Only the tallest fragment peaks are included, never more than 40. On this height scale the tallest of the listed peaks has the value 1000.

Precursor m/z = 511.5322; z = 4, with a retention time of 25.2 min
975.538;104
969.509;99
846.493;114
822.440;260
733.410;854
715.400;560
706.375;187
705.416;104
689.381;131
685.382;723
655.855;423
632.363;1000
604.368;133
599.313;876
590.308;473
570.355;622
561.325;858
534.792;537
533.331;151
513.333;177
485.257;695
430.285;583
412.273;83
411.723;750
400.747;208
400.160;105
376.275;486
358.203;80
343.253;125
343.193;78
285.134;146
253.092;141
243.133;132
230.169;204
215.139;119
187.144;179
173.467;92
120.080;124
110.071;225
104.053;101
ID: [+229.1629]-LSMATLEVFHDGHK[+229.1629], very high, 99%
Protein match: Nucleoporin NUP82 (NUP82, G0S4F3)
Residues: 659-672
Species: Chaetomium thermophilum
Neutral mass: 2042.100 Da
Order not fixed by the main ion series: none
Annotation:
104.053,imm M
110.071,imm H
120.080,imm F
187.144,TL-28 internal
215.139,TL internal
230.169,tag ion
243.133,LE internal
253.092,HD internal
285.134,FH internal
343.193,y4(2+)
343.253,b1
376.275,y1
400.160,FHD internal
411.723,y5(2+)
412.273,b2-18
430.285,b2
485.257,y6(2+)
513.333,y2
533.331,a3
534.792,y7(2+)
561.325,b3
570.355,y3
590.308,y8-18(2+)
599.313,y8(2+)
604.368,a4
632.363,b4
655.855,y9(2+)
685.382,y4
705.416,a5
706.375,y10(2+)
715.400,b5-18
733.410,b5
822.440,y5
846.493,b6
969.509,y6
975.538,b7

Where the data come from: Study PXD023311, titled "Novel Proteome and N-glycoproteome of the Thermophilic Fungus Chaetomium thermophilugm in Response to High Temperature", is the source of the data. The biological source of the sample is Thermochaetoides thermophila. Recorded for this sample: strain: CGMCC 3.17990; material: mycelium; medium: CCM medium; time: 3 days growth; temperature: 30, 50 and 55 °C mixed in one TMT set; fraction: 10. The peptides result from digestion with trypsin. Instrument and fragmentation method: Q Exactive Plus, HCD.